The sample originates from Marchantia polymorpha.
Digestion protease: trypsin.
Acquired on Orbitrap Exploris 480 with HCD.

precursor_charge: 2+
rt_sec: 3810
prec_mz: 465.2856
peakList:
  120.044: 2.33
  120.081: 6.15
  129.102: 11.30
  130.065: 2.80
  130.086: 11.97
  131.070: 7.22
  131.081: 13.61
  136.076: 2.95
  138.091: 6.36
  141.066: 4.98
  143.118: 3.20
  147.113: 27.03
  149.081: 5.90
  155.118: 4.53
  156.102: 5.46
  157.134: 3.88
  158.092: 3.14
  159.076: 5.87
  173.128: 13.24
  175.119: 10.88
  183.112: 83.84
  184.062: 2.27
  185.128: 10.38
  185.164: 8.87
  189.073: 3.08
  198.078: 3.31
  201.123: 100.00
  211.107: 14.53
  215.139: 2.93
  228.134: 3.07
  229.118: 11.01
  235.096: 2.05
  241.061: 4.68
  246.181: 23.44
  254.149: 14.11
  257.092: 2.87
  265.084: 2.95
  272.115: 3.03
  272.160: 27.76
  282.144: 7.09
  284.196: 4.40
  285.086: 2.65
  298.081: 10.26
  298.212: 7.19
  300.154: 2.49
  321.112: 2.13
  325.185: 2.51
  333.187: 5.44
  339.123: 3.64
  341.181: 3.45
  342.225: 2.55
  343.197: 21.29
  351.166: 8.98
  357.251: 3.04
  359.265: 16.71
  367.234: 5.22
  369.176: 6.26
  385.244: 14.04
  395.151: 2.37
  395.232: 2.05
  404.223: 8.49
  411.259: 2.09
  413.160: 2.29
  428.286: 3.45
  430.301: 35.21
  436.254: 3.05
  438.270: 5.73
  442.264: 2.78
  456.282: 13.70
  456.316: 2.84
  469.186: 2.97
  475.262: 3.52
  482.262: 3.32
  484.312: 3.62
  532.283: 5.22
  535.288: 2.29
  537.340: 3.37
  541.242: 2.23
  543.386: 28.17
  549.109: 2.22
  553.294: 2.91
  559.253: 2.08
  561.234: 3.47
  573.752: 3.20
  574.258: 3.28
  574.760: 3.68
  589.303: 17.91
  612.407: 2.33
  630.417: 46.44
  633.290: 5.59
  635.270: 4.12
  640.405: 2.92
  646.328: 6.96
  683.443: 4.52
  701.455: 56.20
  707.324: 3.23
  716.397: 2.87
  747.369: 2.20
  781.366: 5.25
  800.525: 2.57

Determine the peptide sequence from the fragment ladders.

Precursor m/z 465.2856 at 2+ works out to 928.557 Da neutral mass.

Start at 19.018 (water plus a proton) and follow the y series from the C-terminus:
y1 147.113: +128.095 = K
y2 246.181: +99.068 = V
y3 359.265: +113.084 = L/I
y4 430.301: +71.036 = A
y5 543.386: +113.085 = L/I
y6 630.417: +87.031 = S
y7 701.455: +71.038 = A
y8 800.525: +99.070 = V
Delta (MH+ - last y): 129.04 = E

b ions in order from the N-terminus, measured from a proton (1.007):
b2 229.118: +228.111 = possibly D + L/I, or E + V, or M + P (order not shown)
b3 300.154: +71.036 = A

The matched sequence, EVASLALVK, has a theoretical mass of 928.559 Da. The masses do not tell L from I, so that choice is not read from the ladders.

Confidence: 99%
Ions assigned: {"129.102": "y1-H2O", "130.086": "y1-NH3", "131.081": "AS-CO internal", "141.066": "AS-H2O internal", "147.113": "y1", "157.134": "LA-CO internal", "159.076": "AS internal", "185.128": "LA internal", "201.123": "a2", "211.107": "b2-H2O", "229.118": "b2", "246.181": "y2", "272.160": "a3", "282.144": "b3-H2O", "284.196": "ALV internal", "298.212": "LAL internal", "300.154": "b3", "342.225": "y7-H2O 2+", "343.197": "ASLA internal", "359.265": "y3", "369.176": "b4-H2O", "385.244": "SLAL internal", "430.301": "y4", "456.282": "prec-H2O 2+", "482.262": "b5-H2O", "543.386": "y5", "553.294": "b6-H2O", "612.407": "y6-H2O", "630.417": "y6", "683.443": "y7-H2O", "701.455": "y7", "800.525": "y8"}